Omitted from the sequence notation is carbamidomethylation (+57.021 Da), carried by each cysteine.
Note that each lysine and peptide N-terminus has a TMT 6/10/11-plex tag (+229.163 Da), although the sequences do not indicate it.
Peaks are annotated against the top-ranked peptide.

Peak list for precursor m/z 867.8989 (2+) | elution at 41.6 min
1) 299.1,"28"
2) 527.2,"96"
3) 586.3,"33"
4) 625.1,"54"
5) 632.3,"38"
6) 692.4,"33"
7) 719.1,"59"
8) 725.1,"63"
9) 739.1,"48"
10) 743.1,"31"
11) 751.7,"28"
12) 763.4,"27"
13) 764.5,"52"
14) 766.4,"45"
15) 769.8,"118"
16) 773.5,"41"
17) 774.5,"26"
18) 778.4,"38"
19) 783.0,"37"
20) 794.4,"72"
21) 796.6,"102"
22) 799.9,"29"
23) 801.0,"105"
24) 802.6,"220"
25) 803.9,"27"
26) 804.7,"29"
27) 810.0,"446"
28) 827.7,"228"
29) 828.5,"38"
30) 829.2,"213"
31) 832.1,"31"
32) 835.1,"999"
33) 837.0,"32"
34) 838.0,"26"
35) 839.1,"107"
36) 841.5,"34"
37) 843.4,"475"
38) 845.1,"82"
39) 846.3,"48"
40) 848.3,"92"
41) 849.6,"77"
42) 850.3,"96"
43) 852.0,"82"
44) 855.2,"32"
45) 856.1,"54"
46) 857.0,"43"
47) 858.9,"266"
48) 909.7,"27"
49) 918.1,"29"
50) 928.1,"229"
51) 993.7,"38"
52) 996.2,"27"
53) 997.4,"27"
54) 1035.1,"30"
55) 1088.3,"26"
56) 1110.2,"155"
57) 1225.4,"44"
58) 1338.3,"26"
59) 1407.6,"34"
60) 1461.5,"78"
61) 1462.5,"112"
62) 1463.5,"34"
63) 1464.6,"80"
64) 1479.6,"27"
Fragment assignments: y_5 (632.3) | y_9 (1110.2) | b_3 +S(ph)LD (625.1) | b_3-98 (527.2) | b_5-18 (835.1) | b_11-98 (1462.5) | parent-18^2+ (858.9) | b_11-98 M+1 (1463.5)
Top candidate: S(ph)LDNNYSTLNER
Posterior probability: 0.99
Chemical formula: C66[13C]4H113N19[15N]O29P
Calculated mass: 1733.7824 Da
Precursor error: +0.5 ppm
Cleavages seen: 2 of 11
Observed mass: 1733.783 Da

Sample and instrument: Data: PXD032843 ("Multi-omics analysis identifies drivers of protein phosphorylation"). This sample is of Mus musculus origin. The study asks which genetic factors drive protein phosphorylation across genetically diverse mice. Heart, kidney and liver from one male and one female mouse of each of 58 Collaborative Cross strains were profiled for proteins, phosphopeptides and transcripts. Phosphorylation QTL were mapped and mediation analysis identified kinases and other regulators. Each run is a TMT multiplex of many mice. Urea lysis, reduction/alkylation, Lys-C/trypsin digestion, TMT16plex (heart, kidney) or TMT11plex (liver) labelling with pooled reference channel, Fe-NTA phosphopeptide enrichment; nanoLC on Orbitrap Eclipse/Lumos, SPS-MS3, FAIMS. Conditions of this sample: strain: Collaborative Cross strains (mixed in multiplex); material: liver; treatment: fasted 6 hours; extract: Fe-NTA phosphopeptide enrichment; multiplexed samples: male and female mice of 58 Collaborative Cross strains plus pooled reference. The digestion used trypsin. Fragmentation = CID. MS2 resolution: low (0.5 m/z tolerance).